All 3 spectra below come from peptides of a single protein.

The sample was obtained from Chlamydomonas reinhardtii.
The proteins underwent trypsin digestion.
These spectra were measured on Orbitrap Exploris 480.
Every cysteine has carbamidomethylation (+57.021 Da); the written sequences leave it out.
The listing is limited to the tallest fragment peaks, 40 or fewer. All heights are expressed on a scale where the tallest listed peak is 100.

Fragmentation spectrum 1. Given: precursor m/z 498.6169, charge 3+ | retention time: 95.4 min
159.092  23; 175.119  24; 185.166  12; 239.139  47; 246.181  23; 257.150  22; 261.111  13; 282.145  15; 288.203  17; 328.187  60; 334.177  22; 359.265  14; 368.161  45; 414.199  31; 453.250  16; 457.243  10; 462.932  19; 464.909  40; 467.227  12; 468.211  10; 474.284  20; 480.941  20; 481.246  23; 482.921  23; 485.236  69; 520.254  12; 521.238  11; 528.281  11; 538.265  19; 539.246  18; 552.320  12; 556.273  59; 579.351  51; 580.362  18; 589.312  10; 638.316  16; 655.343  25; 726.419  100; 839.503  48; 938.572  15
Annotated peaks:
- 246.181: y2
- 359.265: y3
- 579.351: y5
- 726.419: y6
- 839.503: y7
- 938.572: y8
- 414.199: b4
- 485.236: b5
- 556.273: b6
- 655.343: b7
- 282.145: b3-H2O
- 467.227: b5-H2O
- 468.211: b5-NH3
- 538.265: b6-H2O
- 539.246: b6-NH3
- 638.316: b7-NH3
- 457.243: a5
- 528.281: a6
- 334.177: internal GYL
- 368.161: internal FGY
- 481.246: internal IFGY
Putative IDs:
  PTTNAAVIFGYLVK [99%]

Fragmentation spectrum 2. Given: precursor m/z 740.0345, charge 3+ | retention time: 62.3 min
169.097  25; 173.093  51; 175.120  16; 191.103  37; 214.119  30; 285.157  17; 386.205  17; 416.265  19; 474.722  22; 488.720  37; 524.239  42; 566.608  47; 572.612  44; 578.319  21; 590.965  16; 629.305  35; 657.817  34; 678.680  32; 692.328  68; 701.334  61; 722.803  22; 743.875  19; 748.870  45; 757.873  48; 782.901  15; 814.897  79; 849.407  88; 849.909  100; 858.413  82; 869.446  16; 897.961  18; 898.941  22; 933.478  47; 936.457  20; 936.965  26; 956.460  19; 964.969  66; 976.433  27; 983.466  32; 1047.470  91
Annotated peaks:
- 191.103: y2
- 976.433: b8
- 488.720: b8(2+)
- 1047.470: b9
- 524.239: b9(2+)
- 629.305: b11(2+)
- 657.817: b12(2+)
- 701.334: b13(2+)
- 757.873: b14(2+)
- 814.897: b15(2+)
- 858.413: b16(2+)
- 936.457: b18(2+)
- 964.969: b19(2+)
- 173.093: y2-H2O
- 386.205: y5-H2O
- 983.466: b9-CH4SO
- 692.328: b13-H2O(2+)
- 748.870: b14-H2O(2+)
- 849.407: b16-H2O(2+)
- 898.941: b17-H2O(2+)
- 956.460: b19-NH3(2+)
- 169.097: internal AP
- 214.119: internal VGG
- 285.157: internal GGVA
- 849.909: b16-H2O(2+) 13C
- 936.965: b18(2+) 13C
Putative IDs:
  RAAEYM(+15.99)THAPLGSLNSVGGVAT [98%]

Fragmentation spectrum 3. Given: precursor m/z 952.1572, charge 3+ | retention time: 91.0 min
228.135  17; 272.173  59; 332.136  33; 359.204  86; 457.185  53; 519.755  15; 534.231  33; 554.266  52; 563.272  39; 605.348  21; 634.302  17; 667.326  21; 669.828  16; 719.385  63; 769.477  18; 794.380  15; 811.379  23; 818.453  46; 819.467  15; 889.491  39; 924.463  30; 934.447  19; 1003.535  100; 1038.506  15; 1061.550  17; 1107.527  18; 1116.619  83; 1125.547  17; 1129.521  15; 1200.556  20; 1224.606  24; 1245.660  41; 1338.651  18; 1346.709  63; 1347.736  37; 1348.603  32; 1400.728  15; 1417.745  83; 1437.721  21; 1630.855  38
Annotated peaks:
- 272.173: y2
- 359.204: y3
- 719.385: y6
- 818.453: y7
- 889.491: y8
- 1003.535: y9
- 1116.619: y10
- 1245.660: y11
- 1346.709: y12
- 1417.745: y13
- 1630.855: y16
- 457.185: b4
- 667.326: b6
- 811.379: b8
- 924.463: b9
- 1038.506: b10
- 519.755: b10(2+)
- 1125.547: b11
- 563.272: b11(2+)
- 1224.606: b12
- 1338.651: b14
- 669.828: b14(2+)
- 1437.721: b15
- 1400.728: y13-NH3
- 1107.527: b11-H2O
- 554.266: b11-H2O(2+)
- 228.135: internal LN
Putative IDs:
  M(+15.99)THAPLGSLNSVGGVATEINAVNFVSPR [95%]
  MTH(+15.99)APLGSLNSVGGVATEINAVNFVSPR [5%]
Same sequence; the site is what is uncertain.

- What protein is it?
  Photosystem II CP43 reaction center protein (psbC, P10898).

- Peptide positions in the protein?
  PTTNAAVIFGYLVK (190-203), RAAEYMTHAPLGSLNSVGGVAT (379-400), MTHAPLGSLNSVGGVATEINAVNFVSPR (384-411).

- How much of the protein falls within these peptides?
  Covered: 47 of 461 residues = 10%.